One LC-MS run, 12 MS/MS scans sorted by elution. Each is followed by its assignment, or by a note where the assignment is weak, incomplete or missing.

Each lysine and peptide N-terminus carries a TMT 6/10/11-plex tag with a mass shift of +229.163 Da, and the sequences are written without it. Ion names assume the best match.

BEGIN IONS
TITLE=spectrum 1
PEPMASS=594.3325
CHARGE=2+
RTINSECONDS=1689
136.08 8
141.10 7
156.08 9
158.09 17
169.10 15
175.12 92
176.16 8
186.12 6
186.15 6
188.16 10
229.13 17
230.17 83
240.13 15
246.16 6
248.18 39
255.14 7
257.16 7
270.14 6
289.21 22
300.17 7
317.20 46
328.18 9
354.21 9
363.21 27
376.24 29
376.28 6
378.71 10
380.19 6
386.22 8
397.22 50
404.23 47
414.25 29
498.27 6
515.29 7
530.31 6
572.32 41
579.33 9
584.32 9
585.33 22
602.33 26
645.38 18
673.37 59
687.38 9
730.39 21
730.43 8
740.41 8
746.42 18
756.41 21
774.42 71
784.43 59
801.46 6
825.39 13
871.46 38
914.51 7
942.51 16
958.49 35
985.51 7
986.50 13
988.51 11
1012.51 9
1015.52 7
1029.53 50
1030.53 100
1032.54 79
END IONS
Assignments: 158.09 (y1-NH3), 175.12 (y1), 229.13 (y2-NH3), 230.17 (whole tag), 246.16 (y2), 289.21 (a1), 300.17 (y3-NH3), 317.20 (b1), 376.24 (a2), 386.22 (b2-H2O), 404.23 (b2), 585.33 (p-H2O^2), 784.43 (y7), 871.46 (b6), 914.51 (a7), 942.51 (b7)
Top candidate: SSEPQIAAR
Match confidence: long shot
Other candidates: SSPEQIAAR - long shot

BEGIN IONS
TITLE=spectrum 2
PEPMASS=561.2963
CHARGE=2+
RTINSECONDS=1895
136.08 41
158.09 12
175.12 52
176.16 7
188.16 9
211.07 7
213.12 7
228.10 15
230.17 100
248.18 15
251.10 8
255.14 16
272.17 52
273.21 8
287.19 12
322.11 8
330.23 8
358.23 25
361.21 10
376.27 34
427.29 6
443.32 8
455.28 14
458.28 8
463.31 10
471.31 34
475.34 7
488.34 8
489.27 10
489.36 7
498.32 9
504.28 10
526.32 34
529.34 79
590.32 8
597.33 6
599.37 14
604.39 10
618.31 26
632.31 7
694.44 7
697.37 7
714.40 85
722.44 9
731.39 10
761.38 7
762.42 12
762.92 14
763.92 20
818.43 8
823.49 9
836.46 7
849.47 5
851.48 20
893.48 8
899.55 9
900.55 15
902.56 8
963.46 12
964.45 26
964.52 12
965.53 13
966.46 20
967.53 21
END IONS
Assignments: 158.09 (y1-NH3), 175.12 (y1), 230.17 (whole tag), 361.21 (b1), 489.27 (b2), 504.28 (y4), 590.32 (a3), 618.31 (b3), 731.39 (b4), 761.38 (y6), 818.43 (b5)
Top candidate: MQEISER
Match confidence: very likely
Other candidates: none
Precursor error: +2.8 ppm; Backbone bonds with an ion: 6 of 6; Protein: Probable Golgi SNAP receptor complex member 2 (Membrin, Q9VRL2); Residues: 95-101

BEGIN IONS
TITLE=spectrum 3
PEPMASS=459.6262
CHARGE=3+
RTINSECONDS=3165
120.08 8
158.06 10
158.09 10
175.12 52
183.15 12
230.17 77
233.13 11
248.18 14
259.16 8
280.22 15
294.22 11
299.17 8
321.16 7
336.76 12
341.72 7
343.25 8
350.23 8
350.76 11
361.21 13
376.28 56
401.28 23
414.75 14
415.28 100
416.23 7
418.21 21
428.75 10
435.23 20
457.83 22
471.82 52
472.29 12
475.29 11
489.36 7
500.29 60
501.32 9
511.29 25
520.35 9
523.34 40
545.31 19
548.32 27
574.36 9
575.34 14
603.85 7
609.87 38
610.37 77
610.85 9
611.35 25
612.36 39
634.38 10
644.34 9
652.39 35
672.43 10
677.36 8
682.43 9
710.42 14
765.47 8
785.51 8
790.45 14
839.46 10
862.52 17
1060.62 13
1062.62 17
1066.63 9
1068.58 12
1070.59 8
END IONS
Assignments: 158.09 (y1-NH3), 175.12 (y1), 230.17 (whole tag), 343.25 (b1), 350.76 (b2^2), 401.28 (y3), 415.28 (b3^2), 548.32 (y4), 677.36 (y5)
Top candidate: LKEM(+15.99)LIR
Match confidence: toss-up
Other candidates: LEKLM(+15.99)IR - long shot

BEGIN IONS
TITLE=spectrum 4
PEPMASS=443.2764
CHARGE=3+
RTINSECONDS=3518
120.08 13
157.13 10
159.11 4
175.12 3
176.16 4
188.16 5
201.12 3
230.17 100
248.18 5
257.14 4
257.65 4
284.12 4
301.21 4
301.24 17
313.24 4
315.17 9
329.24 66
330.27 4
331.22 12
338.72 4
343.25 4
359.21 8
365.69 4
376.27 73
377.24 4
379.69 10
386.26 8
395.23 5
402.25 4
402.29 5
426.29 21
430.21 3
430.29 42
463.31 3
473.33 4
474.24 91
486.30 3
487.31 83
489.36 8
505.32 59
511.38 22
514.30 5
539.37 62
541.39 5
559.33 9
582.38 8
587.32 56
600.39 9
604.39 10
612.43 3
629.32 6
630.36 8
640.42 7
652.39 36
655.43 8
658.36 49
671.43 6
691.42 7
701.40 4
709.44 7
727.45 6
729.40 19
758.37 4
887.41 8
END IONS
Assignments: 120.08 (immonium F), 230.17 (whole tag), 301.24 (a1), 329.24 (b1), 338.72 (b4^2), 376.27 (y1), 395.23 (y4^2), 426.29 (b2), 487.31 (y2-H2O), 505.32 (y2), 511.38 (a3), 539.37 (b3), 652.39 (y3)
Top candidate: VPLHFEK
Match confidence: toss-up
Other candidates: VPIHFEK - toss-up

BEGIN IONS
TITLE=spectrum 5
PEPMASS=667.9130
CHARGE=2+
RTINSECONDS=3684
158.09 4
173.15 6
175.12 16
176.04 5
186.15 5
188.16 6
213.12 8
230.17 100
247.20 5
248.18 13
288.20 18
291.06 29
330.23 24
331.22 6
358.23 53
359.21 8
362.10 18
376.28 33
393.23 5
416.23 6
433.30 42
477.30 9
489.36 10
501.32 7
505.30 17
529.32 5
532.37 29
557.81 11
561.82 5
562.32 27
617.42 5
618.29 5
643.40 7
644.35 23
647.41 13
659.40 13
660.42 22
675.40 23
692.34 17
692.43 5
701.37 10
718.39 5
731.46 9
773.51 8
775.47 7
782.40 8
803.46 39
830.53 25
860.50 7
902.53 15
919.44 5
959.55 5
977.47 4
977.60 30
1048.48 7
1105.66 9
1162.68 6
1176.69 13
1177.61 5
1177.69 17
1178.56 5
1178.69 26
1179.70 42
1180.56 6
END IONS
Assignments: 230.17 (whole tag), 330.23 (a1), 358.23 (b1), 376.28 (y1), 477.30 (a2), 505.30 (b2), 617.42 (y3), 659.40 (p-NH3^2), 731.46 (y4), 830.53 (y5), 959.55 (b6), 977.60 (y6)
Top candidate: QFVNLQK
Match confidence: toss-up
Other candidates: none

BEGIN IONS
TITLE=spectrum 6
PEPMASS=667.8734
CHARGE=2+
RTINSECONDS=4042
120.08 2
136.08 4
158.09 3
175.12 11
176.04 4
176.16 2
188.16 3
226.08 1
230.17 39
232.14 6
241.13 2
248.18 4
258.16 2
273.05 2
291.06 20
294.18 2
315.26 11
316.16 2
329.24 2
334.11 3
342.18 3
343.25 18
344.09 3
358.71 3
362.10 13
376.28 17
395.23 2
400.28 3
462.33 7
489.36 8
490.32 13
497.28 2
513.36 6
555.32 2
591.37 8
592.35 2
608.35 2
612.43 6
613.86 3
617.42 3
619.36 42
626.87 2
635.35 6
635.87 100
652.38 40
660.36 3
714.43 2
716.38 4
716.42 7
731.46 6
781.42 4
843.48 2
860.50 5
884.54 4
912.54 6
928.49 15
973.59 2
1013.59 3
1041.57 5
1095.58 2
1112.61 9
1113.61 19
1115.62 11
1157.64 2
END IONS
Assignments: 120.08 (immonium F), 158.09 (y1-NH3), 175.12 (y1), 230.17 (whole tag), 258.16 (y2-CH4SO), 294.18 (int PPV), 315.26 (a1), 343.25 (b1), 395.23 (int PPVT), 462.33 (a2), 490.32 (b2), 555.32 (y5-CH4SO), 591.37 (a3), 619.36 (b3), 635.87 (p-CH4SO^2), 652.38 (y6-CH4SO), 716.38 (y6), 716.42 (b4), 781.42 (y7-CH4SO), 884.54 (a6), 912.54 (b6), 928.49 (y8-CH4SO), 1013.59 (b7)
Top candidate: LFEPPVTM(+15.99)R
Match confidence: likely
Other candidates: none

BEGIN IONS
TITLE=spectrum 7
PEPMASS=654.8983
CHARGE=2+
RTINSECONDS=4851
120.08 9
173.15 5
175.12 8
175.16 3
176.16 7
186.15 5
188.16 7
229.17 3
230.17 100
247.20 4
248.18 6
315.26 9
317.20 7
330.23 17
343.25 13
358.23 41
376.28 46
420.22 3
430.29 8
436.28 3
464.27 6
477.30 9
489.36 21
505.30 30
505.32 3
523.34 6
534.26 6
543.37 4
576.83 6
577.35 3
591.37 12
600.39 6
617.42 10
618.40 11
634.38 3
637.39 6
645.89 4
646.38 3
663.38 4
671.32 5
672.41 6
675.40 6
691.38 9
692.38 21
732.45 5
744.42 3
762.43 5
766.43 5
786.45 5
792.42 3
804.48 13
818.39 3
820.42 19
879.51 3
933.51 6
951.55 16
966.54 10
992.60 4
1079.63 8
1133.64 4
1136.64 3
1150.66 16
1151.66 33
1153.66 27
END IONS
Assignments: 120.08 (immonium F), 230.17 (whole tag), 315.26 (a1), 343.25 (b1), 376.28 (y1), 430.29 (b2), 523.34 (y2), 543.37 (b3), 637.39 (y3), 645.89 (p-H2O^2), 646.38 (p-NH3^2), 672.41 (b4), 766.43 (y4), 786.45 (b5), 879.51 (y5), 966.54 (y6)
Top candidate: LSLENFK
Match confidence: very likely
Other candidates: none
Precursor error: -2.6 ppm; Backbone bonds with an ion: 6 of 6; Protein: Zinc finger protein 277 (CG9890, Q9W1V7); Residues: 444-450

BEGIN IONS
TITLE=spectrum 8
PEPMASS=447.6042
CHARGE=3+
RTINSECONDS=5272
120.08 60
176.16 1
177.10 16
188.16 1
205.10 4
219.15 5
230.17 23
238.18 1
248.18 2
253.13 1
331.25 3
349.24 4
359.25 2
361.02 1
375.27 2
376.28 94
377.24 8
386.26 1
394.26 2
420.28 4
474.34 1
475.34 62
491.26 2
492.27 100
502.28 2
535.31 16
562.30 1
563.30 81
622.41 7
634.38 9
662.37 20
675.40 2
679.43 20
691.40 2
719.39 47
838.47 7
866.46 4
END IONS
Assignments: 120.08 (immonium F), 230.17 (whole tag), 238.18 (y2^2), 359.25 (y1-NH3), 376.28 (y1), 475.34 (y2), 622.41 (y3), 691.40 (a4), 719.39 (b4), 838.47 (a5), 866.46 (b5)
Top candidate: NVFEFVK
Match confidence: long shot
Other candidates: none

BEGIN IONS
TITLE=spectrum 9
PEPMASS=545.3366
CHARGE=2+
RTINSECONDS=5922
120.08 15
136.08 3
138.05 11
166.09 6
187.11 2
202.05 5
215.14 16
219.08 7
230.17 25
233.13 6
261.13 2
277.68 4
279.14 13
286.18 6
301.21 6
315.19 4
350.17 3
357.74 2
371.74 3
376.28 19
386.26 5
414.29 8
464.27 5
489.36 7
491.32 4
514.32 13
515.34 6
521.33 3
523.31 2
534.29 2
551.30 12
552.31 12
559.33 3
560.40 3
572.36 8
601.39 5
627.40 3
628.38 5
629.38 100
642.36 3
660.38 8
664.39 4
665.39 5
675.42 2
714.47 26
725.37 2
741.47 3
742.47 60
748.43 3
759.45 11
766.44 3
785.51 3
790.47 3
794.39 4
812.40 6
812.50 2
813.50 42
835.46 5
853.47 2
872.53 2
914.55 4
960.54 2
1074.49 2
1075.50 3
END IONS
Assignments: nothing assigned
Top candidate: none found

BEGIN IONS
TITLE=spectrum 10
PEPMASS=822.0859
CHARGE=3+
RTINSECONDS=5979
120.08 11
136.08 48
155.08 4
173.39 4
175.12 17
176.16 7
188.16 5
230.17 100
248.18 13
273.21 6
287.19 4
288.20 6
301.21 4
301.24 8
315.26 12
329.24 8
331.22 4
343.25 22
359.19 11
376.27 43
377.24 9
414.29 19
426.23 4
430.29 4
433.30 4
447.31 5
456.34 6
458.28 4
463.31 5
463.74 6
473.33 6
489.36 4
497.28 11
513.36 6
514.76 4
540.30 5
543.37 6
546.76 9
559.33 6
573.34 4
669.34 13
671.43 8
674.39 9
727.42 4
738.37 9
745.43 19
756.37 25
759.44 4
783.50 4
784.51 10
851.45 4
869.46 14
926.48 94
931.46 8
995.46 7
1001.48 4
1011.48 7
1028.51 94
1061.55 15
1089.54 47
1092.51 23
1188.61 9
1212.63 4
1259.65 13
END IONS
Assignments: 120.08 (immonium F), 136.08 (immonium Y), 175.12 (y1), 230.17 (whole tag), 288.20 (y2), 377.24 (b1), 514.76 (y10-CH4SO^2), 540.30 (b2), 546.76 (y10^2), 669.34 (b3), 738.37 (b4-H2O), 756.37 (b4), 851.45 (b5-H2O), 869.46 (b5), 926.48 (b6), 931.46 (y9-CH4SO), 995.46 (y9), 1028.51 (y10-CH4SO), 1061.55 (a7), 1089.54 (b7), 1092.51 (y10), 1188.61 (b8), 1212.63 (y12-CH4SO), 1259.65 (b9)
Top candidate: FYESLGYVAIPGNSNSM(+15.99)TIR
Match confidence: near certain
Other candidates: none
Precursor error: +2.1 ppm; Backbone bonds with an ion: 13 of 19

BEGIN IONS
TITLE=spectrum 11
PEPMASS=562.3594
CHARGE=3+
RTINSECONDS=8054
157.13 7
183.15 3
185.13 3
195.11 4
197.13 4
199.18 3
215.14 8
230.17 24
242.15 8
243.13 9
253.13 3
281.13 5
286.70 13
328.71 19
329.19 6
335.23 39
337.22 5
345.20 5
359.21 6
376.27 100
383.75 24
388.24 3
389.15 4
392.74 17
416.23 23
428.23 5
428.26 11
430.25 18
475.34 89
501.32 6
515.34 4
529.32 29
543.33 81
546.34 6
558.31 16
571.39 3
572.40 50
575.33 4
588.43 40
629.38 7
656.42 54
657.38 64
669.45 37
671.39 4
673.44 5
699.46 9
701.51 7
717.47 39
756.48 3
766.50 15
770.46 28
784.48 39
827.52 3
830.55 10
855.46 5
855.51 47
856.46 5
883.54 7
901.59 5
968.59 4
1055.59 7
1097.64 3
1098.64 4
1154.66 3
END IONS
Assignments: nothing assigned
Top candidate: not identified

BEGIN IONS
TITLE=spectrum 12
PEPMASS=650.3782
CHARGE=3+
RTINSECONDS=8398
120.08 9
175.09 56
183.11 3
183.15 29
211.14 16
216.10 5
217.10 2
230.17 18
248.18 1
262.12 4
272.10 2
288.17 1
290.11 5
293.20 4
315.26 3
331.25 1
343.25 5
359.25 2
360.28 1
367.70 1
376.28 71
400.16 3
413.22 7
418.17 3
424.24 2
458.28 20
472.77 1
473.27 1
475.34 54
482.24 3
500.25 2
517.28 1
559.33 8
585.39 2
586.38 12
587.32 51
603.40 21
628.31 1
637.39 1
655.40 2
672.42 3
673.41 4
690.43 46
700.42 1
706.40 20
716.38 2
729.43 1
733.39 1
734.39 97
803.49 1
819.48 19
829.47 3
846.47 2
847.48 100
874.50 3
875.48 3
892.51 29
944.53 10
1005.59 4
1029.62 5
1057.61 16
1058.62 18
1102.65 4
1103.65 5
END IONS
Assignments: nothing assigned
Top candidate: no confident match

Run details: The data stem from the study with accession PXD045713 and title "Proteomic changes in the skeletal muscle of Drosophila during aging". This sample is of Drosophila melanogaster origin. Experimental condition: run type: fraction series; strain: w1118; material: thorax (skeletal muscle), male; mixed conditions: age 1 week and 8 weeks; fraction: 6. The proteins were cleaved with trypsin. Instrument and fragmentation method: Orbitrap Fusion, HCD.